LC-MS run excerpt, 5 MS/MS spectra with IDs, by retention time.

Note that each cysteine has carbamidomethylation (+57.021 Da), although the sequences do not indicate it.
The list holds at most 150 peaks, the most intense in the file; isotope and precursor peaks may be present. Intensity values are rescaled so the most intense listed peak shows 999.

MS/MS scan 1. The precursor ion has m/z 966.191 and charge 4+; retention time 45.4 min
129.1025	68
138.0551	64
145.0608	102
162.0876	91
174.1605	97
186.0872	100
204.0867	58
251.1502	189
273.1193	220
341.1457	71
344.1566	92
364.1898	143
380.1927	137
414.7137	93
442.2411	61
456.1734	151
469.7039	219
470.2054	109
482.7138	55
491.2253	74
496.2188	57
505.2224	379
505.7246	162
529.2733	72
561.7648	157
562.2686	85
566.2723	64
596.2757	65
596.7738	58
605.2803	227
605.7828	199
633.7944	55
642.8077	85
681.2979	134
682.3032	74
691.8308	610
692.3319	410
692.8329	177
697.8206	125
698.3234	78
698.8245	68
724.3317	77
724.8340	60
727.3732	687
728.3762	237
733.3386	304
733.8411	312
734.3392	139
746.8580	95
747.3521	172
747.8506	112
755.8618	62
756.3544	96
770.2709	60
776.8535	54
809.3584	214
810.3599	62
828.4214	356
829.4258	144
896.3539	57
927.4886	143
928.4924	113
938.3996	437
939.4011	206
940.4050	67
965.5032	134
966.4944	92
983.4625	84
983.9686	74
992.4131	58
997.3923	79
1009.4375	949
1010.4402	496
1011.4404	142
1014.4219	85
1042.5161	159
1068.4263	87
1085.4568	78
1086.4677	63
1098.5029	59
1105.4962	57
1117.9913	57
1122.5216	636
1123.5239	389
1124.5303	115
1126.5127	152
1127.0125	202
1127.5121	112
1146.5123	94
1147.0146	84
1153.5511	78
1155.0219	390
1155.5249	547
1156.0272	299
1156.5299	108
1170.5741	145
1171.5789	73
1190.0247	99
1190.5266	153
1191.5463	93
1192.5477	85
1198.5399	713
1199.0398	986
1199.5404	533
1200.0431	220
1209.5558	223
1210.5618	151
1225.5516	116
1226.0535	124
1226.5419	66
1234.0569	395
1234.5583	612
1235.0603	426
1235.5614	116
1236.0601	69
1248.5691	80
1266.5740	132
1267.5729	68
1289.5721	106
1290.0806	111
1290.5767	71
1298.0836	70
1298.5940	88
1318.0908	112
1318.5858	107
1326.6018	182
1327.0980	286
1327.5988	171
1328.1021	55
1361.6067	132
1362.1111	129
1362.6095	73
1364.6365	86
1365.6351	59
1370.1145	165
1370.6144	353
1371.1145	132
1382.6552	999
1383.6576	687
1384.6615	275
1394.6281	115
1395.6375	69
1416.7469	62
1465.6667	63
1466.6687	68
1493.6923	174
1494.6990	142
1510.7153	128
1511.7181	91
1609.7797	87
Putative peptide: LHEWDQEALSGQASGGNDNNQVQPDQDVTPTSGTHK picked at isotope +1, confident
Backbone bonds with an ion: 25 of 35 | Measured neutral mass: 3860.735 Da (M+1 peak)
Peak assignments: 129.1025: y_1-H2O, 145.0608: int(SG), 186.0872: int(GQ), 251.1502: b_2, 273.1193: int(SGQ), 341.1457: int(QPD), 344.1566: int(SGQA), 364.1898: y_7(2+), 380.1927: b_3, 414.7137: y_8(2+), 442.2411: y_4, 456.1734: int(PDQD), 469.7039: b_7(2+), 470.2054: b_7(2+) M+1, 496.2188: b_8-H2O(2+), 505.2224: b_8(2+), 505.7246: b_8(2+) M+1, 529.2733: y_5, 561.7648: b_9(2+), 562.2686: b_9(2+) M+1, 566.2723: b_4, 596.2757: b_10-H2O(2+), 596.7738: b_10-H2O(2+) M+1, 605.2803: b_10(2+), 605.7828: b_10(2+) M+1, 633.7944: b_11(2+), 681.2979: b_5, 682.3032: b_5 M+1, 691.8308: y_13(2+), 692.3319: y_13(2+) M+1, 692.8329: y_13(2+) M+2, 697.8206: b_12(2+), 698.3234: b_12(2+) M+1, 698.8245: b_12(2+) M+2, 724.3317: b_13-H2O(2+), 724.8340: b_13-H2O(2+) M+1, 727.3732: y_7, 728.3762: y_7 M+1, 733.3386: b_13(2+), 733.8411: b_13(2+) M+1, 734.3392: b_13(2+) M+2, 746.8580: y_14-H2O(2+), 747.3521: y_14-NH3(2+), 747.8506: y_14-NH3(2+) M+1, 755.8618: y_14(2+), 776.8535: b_14(2+), 809.3584: b_6, 810.3599: b_6 M+1, 828.4214: y_8, 829.4258: y_8 M+1, 927.4886: y_9, 928.4924: y_9 M+1, 938.3996: b_7, 939.4011: b_7 M+1, 940.4050: b_7 M+2, 983.4625: y_18(2+), 983.9686: y_18(2+) M+1, 992.4131: b_8-NH3, 1009.4375: b_8, 1010.4402: b_8 M+1, 1011.4404: b_8 M+2, 1042.5161: y_10, 1105.4962: b_9-NH3, 1122.5216: b_9, 1123.5239: b_9 M+1, 1124.5303: b_9 M+2, 1126.5127: y_21(2+), 1127.0125: y_21(2+) M+1, 1127.5121: y_21(2+) M+2, 1146.5123: y_22-NH3(2+), 1147.0146: y_22-NH3(2+) M+1, 1153.5511: y_11-NH3, 1155.0219: y_22(2+), 1155.5249: y_22(2+) M+1, 1156.0272: y_22(2+) M+2, 1156.5299: y_22(2+) M+3, 1170.5741: y_11, 1171.5789: y_11 M+1, 1190.0247: y_23-NH3(2+), 1190.5266: y_23-NH3(2+) M+1, 1191.5463: b_10-H2O, 1192.5477: b_10-H2O M+1, 1198.5399: y_23(2+), 1199.0398: y_23(2+) M+1, 1199.5404: y_23(2+) M+2, 1200.0431: y_23(2+) M+3, 1209.5558: b_10, 1210.5618: b_10 M+1, 1225.5516: y_24-NH3(2+), 1226.0535: y_24-NH3(2+) M+1, 1234.0569: y_24(2+), 1234.5583: y_24(2+) M+1, 1235.0603: y_24(2+) M+2, 1235.5614: y_24(2+) M+3, 1248.5691: b_11-H2O, 1266.5740: b_11, 1267.5729: b_11 M+1, 1289.5721: y_25-NH3(2+), 1290.0806: y_25-NH3(2+) M+1, 1290.5767: y_25-NH3(2+) M+2, 1298.0836: y_25(2+), 1298.5940: y_25(2+) M+1, 1318.0908: y_26-NH3(2+), 1318.5858: y_26-NH3(2+) M+1, 1326.6018: y_26(2+), 1327.0980: y_26(2+) M+1, 1327.5988: y_26(2+) M+2, 1328.1021: y_26(2+) M+3, 1361.6067: y_27-NH3(2+), 1362.1111: y_27-NH3(2+) M+1, 1362.6095: y_27-NH3(2+) M+2, 1364.6365: y_13-H2O, 1365.6351: y_13-H2O M+1, 1370.1145: y_27(2+), 1370.6144: y_27(2+) M+1, 1371.1145: y_27(2+) M+2, 1382.6552: y_13, 1383.6576: y_13 M+1, 1384.6615: y_13 M+2, 1394.6281: b_12, 1395.6375: b_12 M+1, 1465.6667: b_13, 1466.6687: b_13 M+1, 1493.6923: y_14-NH3, 1494.6990: y_14-NH3 M+1, 1510.7153: y_14, 1511.7181: y_14 M+1, 1609.7797: y_15

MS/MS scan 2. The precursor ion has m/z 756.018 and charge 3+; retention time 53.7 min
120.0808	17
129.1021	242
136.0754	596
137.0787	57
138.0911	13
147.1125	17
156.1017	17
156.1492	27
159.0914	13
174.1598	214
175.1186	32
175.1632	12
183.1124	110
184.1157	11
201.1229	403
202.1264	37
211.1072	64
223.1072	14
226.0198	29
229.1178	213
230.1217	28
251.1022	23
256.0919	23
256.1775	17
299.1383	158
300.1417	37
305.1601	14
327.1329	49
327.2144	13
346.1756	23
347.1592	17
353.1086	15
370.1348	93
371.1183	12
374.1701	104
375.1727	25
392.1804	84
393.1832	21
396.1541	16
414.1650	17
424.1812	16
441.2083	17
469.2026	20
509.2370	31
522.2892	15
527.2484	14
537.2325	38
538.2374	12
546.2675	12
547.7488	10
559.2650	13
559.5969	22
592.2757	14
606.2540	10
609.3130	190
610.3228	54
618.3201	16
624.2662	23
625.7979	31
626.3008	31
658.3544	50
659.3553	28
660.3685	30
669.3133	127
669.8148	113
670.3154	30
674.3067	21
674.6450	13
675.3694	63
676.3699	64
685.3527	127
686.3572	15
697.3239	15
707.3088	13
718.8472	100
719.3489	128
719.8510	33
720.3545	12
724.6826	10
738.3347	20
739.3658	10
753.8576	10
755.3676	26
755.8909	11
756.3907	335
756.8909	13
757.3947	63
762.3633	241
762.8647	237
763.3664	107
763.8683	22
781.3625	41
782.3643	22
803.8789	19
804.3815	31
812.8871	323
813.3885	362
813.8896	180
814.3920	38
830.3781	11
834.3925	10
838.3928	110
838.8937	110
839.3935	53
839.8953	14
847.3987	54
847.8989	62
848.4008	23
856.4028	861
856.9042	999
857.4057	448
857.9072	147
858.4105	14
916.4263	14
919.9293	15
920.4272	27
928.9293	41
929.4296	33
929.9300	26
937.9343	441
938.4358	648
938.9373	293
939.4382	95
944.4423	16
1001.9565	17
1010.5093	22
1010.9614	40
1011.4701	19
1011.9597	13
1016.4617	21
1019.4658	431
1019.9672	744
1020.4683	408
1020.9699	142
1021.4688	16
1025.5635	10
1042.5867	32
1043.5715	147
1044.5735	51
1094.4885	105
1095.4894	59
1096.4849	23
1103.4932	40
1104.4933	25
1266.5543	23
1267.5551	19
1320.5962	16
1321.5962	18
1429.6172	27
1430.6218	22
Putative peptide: EVYYSTSVSRPSEGDTWFR, confident
Backbone bonds with an ion: 12 of 18 | Measured neutral mass: 2265.032 Da
Peak assignments: 120.0808: F immonium, 136.0754: Y immonium, 137.0787: Y immonium M+1, 159.0914: W immonium, 175.1186: y_1, 201.1229: a_2, 202.1264: a_2 M+1, 211.1072: b_2-H2O, 223.1072: int(YS-CO), 229.1178: b_2, 230.1217: b_2 M+1, 251.1022: int(YS), 299.1383: int(YY-CO), 300.1417: int(YY-CO) M+1, 305.1601: y_4(2+), 327.1329: int(YY), 374.1701: b_3-H2O, 375.1727: b_3-H2O M+1, 392.1804: b_3, 393.1832: b_3 M+1, 396.1541: int(YYS-H2O), 414.1650: int(YYS), 537.2325: b_4-H2O, 538.2374: b_4-H2O M+1, 547.7488: y_9(2+), 609.3130: y_4, 624.2662: b_5-H2O, 625.7979: y_10(2+), 626.3008: y_10(2+) M+1, 669.3133: y_11(2+), 669.8148: y_11(2+) M+1, 670.3154: y_11(2+) M+2, 707.3088: y_5-NH3, 718.8472: y_12(2+), 719.3489: y_12(2+) M+1, 719.8510: y_12(2+) M+2, 720.3545: y_12(2+) M+3, 753.8576: y_13-NH3(2+), 762.3633: y_13(2+), 762.8647: y_13(2+) M+1, 763.3664: y_13(2+) M+2, 763.8683: y_13(2+) M+3, 781.3625: y_6, 782.3643: y_6 M+1, 803.8789: y_14-H2O(2+), 804.3815: y_14-NH3(2+), 812.8871: y_14(2+), 813.3885: y_14(2+) M+1, 813.8896: y_14(2+) M+2, 814.3920: y_14(2+) M+3, 847.3987: y_15-H2O(2+), 847.8989: y_15-H2O(2+) M+1, 848.4008: y_15-H2O(2+) M+2, 856.4028: y_15(2+), 856.9042: y_15(2+) M+1, 857.4057: y_15(2+) M+2, 857.9072: y_15(2+) M+3, 928.9293: y_16-H2O(2+), 929.4296: y_16-H2O(2+) M+1, 929.9300: y_16-H2O(2+) M+2, 937.9343: y_16(2+), 938.4358: y_16(2+) M+1, 938.9373: y_16(2+) M+2, 939.4382: y_16(2+) M+3, 1010.9614: y_17-NH3(2+), 1011.4701: y_17-NH3(2+) M+1, 1016.4617: b_9, 1019.4658: y_17(2+), 1019.9672: y_17(2+) M+1, 1020.4683: y_17(2+) M+2, 1020.9699: y_17(2+) M+3, 1094.4885: y_9, 1095.4894: y_9 M+1, 1096.4849: y_9 M+2, 1320.5962: y_11-NH3, 1321.5962: y_11-NH3 M+1

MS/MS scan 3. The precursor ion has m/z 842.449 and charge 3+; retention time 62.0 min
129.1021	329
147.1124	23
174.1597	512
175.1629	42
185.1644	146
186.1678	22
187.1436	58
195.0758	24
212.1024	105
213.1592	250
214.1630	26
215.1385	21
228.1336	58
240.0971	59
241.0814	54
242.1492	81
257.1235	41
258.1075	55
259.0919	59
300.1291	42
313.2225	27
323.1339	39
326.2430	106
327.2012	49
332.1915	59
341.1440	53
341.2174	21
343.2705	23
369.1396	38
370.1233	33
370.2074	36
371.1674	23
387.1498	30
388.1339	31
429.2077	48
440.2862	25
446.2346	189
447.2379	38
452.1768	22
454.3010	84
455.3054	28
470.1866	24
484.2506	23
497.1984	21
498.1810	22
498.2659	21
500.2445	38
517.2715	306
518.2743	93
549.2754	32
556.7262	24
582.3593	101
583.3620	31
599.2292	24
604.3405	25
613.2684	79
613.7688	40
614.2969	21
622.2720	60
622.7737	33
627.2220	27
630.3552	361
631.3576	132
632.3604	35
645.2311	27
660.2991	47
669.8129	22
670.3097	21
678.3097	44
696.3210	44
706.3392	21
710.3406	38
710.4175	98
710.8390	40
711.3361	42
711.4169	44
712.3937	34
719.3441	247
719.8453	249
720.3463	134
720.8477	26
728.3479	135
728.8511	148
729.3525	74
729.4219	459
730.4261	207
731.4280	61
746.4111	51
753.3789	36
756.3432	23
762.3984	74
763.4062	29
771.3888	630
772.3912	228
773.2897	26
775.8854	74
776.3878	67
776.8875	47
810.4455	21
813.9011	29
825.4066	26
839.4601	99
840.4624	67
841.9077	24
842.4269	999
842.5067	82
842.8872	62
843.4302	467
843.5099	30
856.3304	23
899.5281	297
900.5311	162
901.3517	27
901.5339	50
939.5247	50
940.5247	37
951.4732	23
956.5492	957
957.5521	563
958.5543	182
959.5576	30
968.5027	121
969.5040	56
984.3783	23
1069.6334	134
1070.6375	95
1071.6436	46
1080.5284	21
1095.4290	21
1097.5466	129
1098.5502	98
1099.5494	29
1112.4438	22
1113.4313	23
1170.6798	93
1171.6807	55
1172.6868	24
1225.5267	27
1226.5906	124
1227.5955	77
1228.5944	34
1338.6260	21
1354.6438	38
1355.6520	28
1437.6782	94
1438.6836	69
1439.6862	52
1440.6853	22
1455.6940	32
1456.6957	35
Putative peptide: VILQQQEEEEQTIGGIVIANNAK picked at isotope +1, confident
Backbone bonds with an ion: 19 of 22 | Measured neutral mass: 2524.325 Da (M+1 peak)
Peak assignments: 129.1021: y_1-H2O, 147.1124: y_1, 185.1644: a_2, 186.1678: a_2 M+1, 187.1436: int(TI-CO), 213.1592: b_2, 214.1630: b_2 M+1, 215.1385: int(TI), 228.1336: int(IGG), 240.0971: int(QE-H2O), 241.0814: int(EE-H2O), 242.1492: int(LQ), 257.1235: int(QQ), 258.1075: int(QE), 259.0919: int(EE), 300.1291: int(ANN), 326.2430: b_3, 327.2012: int(GGIV), 332.1915: y_3, 341.2174: int(IGGI), 369.1396: int(QEE-H2O), 370.1233: int(EEE-H2O), 370.2074: int(LQQ), 371.1674: int(ANNA), 387.1498: int(QEE), 388.1339: int(EEE), 429.2077: y_4-NH3, 446.2346: y_4, 447.2379: y_4 M+1, 454.3010: b_4, 455.3054: b_4 M+1, 498.2659: int(LQQQ), 500.2445: y_5-NH3, 517.2715: y_5, 518.2743: y_5 M+1, 582.3593: b_5, 583.3620: b_5 M+1, 630.3552: y_6, 631.3576: y_6 M+1, 632.3604: y_6 M+2, 710.4175: b_6, 711.4169: b_6 M+1, 712.3937: y_7-NH3, 729.4219: y_7, 730.4261: y_7 M+1, 731.4280: y_7 M+2, 771.3888: y_21(3+), 839.4601: b_7, 840.4624: b_7 M+1, 899.5281: y_9, 900.5311: y_9 M+1, 901.5339: y_9 M+2, 939.5247: y_10-NH3, 940.5247: y_10-NH3 M+1, 951.4732: b_8-NH3, 956.5492: y_10, 957.5521: y_10 M+1, 958.5543: y_10 M+2, 959.5576: y_10 M+3, 968.5027: b_8, 969.5040: b_8 M+1, 1069.6334: y_11, 1070.6375: y_11 M+1, 1071.6436: y_11 M+2, 1097.5466: b_9, 1098.5502: b_9 M+1, 1099.5494: b_9 M+2, 1170.6798: y_12, 1171.6807: y_12 M+1, 1172.6868: y_12 M+2, 1226.5906: b_10, 1227.5955: b_10 M+1, 1228.5944: b_10 M+2, 1354.6438: b_11, 1355.6520: b_11 M+1, 1437.6782: b_12-H2O, 1438.6836: b_12-H2O M+1, 1439.6862: b_12-H2O M+2, 1440.6853: b_12-H2O M+3, 1455.6940: b_12, 1456.6957: b_12 M+1

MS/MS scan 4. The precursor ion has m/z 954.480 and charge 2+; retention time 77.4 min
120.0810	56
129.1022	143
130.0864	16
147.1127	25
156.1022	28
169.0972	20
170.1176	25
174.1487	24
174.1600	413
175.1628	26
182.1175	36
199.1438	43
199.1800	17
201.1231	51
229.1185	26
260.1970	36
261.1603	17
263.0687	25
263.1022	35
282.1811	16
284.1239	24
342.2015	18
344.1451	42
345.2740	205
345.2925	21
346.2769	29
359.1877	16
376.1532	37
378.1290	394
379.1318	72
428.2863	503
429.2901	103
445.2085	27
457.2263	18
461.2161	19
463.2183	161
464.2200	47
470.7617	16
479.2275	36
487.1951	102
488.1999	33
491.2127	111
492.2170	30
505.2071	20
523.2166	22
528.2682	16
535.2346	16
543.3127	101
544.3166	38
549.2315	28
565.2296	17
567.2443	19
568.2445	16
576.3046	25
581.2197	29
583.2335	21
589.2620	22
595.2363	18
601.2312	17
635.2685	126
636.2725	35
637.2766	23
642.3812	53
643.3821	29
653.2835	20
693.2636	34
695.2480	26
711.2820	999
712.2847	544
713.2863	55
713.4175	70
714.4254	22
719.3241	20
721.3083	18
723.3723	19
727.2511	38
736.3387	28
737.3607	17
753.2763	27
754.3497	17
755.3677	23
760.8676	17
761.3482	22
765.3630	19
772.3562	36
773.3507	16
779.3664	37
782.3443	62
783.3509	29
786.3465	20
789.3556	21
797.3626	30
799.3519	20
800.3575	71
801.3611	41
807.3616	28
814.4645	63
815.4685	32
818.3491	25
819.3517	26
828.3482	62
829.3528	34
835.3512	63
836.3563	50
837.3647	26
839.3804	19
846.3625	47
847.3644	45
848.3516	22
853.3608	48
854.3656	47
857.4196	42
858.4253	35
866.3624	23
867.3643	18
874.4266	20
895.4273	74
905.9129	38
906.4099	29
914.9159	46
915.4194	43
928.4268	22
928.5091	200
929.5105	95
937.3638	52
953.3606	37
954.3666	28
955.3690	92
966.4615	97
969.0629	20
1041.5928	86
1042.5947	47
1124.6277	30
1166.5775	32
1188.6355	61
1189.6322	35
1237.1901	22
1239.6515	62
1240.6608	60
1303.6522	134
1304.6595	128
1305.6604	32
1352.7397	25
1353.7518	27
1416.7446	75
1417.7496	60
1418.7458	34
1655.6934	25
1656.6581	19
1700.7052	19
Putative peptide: FDDIIDM[+15.9949]INTAVDPAIK picked at isotope +1, confident
Backbone bonds with an ion: 14 of 16 | Measured neutral mass: 1906.945 Da (M+1 peak)
Peak assignments: 120.0810: F immonium, 129.1022: y_1-H2O, 130.0864: y_1-NH3, 147.1127: y_1, 260.1970: y_2, 263.1022: b_2, 282.1811: int(PAI), 284.1239: int(DPA), 342.2015: int(DII), 344.1451: int(DDI), 376.1532: int(IDM[+15.9949]), 378.1290: b_3, 379.1318: b_3 M+1, 428.2863: y_4, 429.2901: y_4 M+1, 457.2263: int(DDII), 463.2183: a_4, 464.2200: a_4 M+1, 491.2127: b_4, 492.2170: b_4 M+1, 543.3127: y_5, 544.3166: y_5 M+1, 642.3812: y_6, 643.3821: y_6 M+1, 713.4175: y_7, 714.4254: y_7 M+1, 719.3241: b_6, 814.4645: y_8, 815.4685: y_8 M+1, 848.3516: b_7-H2O, 866.3624: b_7, 867.3643: b_7 M+1, 928.5091: y_9, 929.5105: y_9 M+1, 1041.5928: y_10, 1042.5947: y_10 M+1, 1124.6277: y_11-CH4SO, 1188.6355: y_11, 1189.6322: y_11 M+1, 1239.6515: y_12-CH4SO, 1240.6608: y_12-CH4SO M+1, 1303.6522: y_12, 1304.6595: y_12 M+1, 1305.6604: y_12 M+2, 1352.7397: y_13-CH4SO, 1353.7518: y_13-CH4SO M+1, 1416.7446: y_13, 1417.7496: y_13 M+1, 1418.7458: y_13 M+2

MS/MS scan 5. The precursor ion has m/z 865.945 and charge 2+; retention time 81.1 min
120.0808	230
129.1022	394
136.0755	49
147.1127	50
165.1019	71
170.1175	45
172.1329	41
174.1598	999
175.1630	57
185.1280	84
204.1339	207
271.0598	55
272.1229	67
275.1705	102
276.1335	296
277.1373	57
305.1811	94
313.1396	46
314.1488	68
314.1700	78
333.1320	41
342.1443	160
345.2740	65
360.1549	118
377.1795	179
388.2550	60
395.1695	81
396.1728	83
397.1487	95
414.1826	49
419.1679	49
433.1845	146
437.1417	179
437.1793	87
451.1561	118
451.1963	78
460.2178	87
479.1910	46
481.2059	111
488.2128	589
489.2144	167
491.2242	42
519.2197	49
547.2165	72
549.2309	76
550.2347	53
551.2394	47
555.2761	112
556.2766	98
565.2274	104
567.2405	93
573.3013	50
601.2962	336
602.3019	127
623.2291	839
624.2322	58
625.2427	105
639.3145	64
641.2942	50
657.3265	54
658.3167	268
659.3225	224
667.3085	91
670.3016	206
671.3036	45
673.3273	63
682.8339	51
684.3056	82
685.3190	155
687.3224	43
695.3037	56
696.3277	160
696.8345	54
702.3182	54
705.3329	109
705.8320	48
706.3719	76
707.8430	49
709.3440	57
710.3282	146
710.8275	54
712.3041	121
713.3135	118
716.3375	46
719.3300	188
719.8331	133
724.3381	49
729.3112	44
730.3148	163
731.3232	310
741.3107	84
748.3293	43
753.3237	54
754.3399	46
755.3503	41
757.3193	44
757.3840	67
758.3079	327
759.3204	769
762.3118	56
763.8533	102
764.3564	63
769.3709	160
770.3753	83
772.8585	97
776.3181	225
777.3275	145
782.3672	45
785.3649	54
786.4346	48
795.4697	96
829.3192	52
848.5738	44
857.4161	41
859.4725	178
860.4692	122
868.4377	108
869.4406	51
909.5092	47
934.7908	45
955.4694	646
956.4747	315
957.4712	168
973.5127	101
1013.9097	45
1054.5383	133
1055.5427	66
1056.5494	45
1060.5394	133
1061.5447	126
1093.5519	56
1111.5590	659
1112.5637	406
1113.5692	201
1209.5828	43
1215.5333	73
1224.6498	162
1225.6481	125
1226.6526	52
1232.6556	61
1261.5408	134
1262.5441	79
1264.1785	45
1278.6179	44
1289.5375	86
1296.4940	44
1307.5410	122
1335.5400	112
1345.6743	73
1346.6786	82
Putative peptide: QTFQLGVSVVDSYTGK picked at isotope +2, fairly confident
Backbone bonds with an ion: 12 of 15 | Measured neutral mass: 1729.875 Da (M+2 peak)
Peak assignments: 120.0808: F immonium, 129.1022: y_1-H2O, 136.0755: Y immonium, 147.1127: y_1, 204.1339: y_2, 305.1811: y_3, 314.1700: int(VVD), 360.1549: b_3-NH3, 377.1795: b_3, 488.2128: b_4-NH3, 489.2144: b_4-NH3 M+1, 555.2761: y_5, 556.2766: y_5 M+1, 601.2962: b_5-NH3, 602.3019: b_5-NH3 M+1, 658.3167: b_6-NH3, 659.3225: b_6-NH3 M+1, 670.3016: y_6, 671.3036: y_6 M+1, 757.3840: b_7-NH3, 769.3709: y_7, 770.3753: y_7 M+1, 868.4377: y_8, 869.4406: y_8 M+1, 955.4694: y_9, 956.4747: y_9 M+1, 957.4712: y_9 M+2, 1054.5383: y_10, 1055.5427: y_10 M+1, 1056.5494: y_10 M+2, 1093.5519: y_11-H2O, 1111.5590: y_11, 1112.5637: y_11 M+1, 1113.5692: y_11 M+2, 1224.6498: y_12, 1225.6481: y_12 M+1, 1226.6526: y_12 M+2

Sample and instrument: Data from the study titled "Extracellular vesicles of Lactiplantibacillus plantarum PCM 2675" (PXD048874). Sample details: organism: Lactiplantibacillus plantarum; strain: PCM 2675; material: extracellular vesicles; medium: MRS agar. Digestion was done with trypsin. Acquisition was done on Q Exactive HF.